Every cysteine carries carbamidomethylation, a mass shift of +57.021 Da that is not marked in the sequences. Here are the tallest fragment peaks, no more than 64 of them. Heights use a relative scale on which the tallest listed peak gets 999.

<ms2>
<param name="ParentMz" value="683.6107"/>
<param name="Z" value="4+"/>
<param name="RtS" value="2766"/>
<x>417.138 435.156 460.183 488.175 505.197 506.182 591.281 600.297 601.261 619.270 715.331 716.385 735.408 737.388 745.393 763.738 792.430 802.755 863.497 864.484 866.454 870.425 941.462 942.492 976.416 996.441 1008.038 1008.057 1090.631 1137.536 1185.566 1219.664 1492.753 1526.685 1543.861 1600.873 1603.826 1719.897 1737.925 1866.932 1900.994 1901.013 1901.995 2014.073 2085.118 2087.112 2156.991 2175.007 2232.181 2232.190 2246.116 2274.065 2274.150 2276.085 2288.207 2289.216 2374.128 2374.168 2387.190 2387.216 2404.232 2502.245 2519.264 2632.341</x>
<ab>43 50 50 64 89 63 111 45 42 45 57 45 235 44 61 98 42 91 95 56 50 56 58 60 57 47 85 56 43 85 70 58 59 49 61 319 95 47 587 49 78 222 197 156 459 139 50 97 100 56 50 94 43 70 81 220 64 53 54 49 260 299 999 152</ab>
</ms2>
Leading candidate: VIDN[Deamidated]GFAIYHGPINQ[Deamidated]NLKFENVVK - 60% / VIDNGFAIYHGPINQ[Deamidated]NLKFENVVK selected as M+1 - 10% / VIDN[Deamidated]GFAIYHGPIN[Deamidated]QNLKFENVVK - 5% / none of these - 25%
Precursor neutral mass: 2730.414 Da
Assigned peaks (first sequence): [(735.41, "y6"), (763.74, "y20+++"), (792.43, "y14-NH3++"), (863.50, "y7"), (942.49, "y16-NH3++"), (1090.63, "y9"), (1185.57, "b21-NH3++"), (1219.66, "y10"), (1543.86, "y13"), (1600.87, "y14"), (1719.90, "y15-H2O"), (1737.93, "y15"), (1900.99, "y16"), (2014.07, "y17"), (2085.12, "y18"), (2232.18, "y19"), (2289.22, "y20"), (2387.19, "b21"), (2387.22, "y21-NH3"), (2404.23, "y21"), (2502.25, "y22-NH3"), (2519.26, "y22"), (2632.34, "y23")]

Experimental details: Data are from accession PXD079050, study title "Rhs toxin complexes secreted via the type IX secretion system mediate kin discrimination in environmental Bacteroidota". The origin of the sample is Chryseobacterium nematophagum. Enzyme used for proteolysis: trypsin. MS used: timsTOF HT.